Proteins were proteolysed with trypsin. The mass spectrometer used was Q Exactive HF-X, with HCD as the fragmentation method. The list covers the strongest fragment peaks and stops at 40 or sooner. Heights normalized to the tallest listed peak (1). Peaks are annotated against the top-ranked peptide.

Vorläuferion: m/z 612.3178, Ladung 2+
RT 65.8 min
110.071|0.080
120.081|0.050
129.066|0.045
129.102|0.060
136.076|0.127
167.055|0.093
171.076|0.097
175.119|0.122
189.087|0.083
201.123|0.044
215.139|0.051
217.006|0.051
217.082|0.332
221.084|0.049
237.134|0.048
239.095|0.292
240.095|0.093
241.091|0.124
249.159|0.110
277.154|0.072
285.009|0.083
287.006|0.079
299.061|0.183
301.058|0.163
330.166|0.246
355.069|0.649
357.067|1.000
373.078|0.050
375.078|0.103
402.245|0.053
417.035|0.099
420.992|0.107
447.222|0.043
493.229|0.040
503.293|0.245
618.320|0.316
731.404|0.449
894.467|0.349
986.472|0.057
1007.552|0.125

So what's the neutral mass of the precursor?
(m/z − 1.00728) × 2 = 1222.621 Da.

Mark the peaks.
136.076,Imm-Y
175.119,y1
189.087,a2
217.082,b2
330.166,b3
402.245,y3
493.229,b4
503.293,y4
618.320,y5
731.404,y6
894.467,y7
1007.552,y8

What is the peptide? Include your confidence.
TDLYLDTINR (confident, 99%)

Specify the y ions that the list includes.
y1, y3, y4, y5, y6, y7 and y8.

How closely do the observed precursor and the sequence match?
The m/z calculates to 612.3170, so the error is +1.4 ppm.

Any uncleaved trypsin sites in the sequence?
Count: 0.

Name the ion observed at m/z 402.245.
Peak m/z 402.245 -> y3: the last 3 residues (INR), charge 1+.